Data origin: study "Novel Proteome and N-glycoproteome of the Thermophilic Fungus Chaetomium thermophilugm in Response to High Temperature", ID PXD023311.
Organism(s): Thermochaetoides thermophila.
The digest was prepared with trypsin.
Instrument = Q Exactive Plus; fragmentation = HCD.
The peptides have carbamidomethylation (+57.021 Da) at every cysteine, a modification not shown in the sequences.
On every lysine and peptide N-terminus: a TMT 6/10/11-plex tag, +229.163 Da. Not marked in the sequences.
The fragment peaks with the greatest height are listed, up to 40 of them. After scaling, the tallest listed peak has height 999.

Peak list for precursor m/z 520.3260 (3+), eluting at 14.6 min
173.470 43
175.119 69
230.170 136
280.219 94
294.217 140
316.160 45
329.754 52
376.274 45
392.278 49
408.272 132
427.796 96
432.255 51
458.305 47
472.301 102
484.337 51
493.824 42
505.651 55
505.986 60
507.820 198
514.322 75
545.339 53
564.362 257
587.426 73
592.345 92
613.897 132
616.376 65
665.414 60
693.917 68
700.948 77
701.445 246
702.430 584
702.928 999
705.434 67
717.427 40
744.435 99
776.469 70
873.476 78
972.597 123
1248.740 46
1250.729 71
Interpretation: KVEQALVTGR
Match confidence: secure
Calculated monoisotopic mass: 1557.9608 Da | Explained intensity: 35% | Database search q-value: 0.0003 | Organism: Chaetomium thermophilum | Measured neutral mass: 1557.956 Da
Fragment annotation: 175.119 [y1]; 230.170 [cleaved tag]; 294.217 [b1++]; 316.160 [y3-NH3]; 408.272 [b3++]; 432.255 [y4]; 472.301 [b4++]; 507.820 [b5++]; 514.322 [p-H2O+++]; 545.339 [y5]; 564.362 [b6++]; 587.426 [b1]; 613.897 [b7++]; 616.376 [y6]; 744.435 [y7]; 873.476 [y8]